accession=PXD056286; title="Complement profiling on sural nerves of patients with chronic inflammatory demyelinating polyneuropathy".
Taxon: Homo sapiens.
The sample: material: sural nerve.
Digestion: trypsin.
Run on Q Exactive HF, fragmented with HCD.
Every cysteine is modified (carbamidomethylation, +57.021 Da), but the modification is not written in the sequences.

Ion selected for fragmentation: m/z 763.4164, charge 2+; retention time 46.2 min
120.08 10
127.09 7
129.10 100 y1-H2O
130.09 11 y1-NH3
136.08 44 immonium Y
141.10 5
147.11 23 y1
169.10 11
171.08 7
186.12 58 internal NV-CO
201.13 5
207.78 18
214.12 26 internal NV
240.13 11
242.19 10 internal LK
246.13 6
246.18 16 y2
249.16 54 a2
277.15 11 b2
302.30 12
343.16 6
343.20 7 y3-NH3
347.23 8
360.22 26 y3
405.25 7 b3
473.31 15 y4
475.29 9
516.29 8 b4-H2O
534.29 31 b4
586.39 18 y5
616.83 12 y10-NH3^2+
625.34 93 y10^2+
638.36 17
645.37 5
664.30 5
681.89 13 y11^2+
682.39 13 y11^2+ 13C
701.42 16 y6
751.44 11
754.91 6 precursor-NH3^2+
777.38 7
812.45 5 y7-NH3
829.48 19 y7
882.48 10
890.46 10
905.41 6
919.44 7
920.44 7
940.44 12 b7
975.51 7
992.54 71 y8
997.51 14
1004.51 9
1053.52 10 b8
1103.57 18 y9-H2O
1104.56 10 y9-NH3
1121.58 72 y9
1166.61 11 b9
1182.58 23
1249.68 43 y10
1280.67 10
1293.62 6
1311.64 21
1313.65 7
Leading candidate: YLKEYQDLLNVK
ID confidence: near certain
Alternative assignments: none found
Mods: none | Calculated mass: 1524.8188 Da | Error: -0.4 ppm | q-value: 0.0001 | Source protein: Neurofilament light polypeptide (NEFL, P07196) | Position in protein: 368-379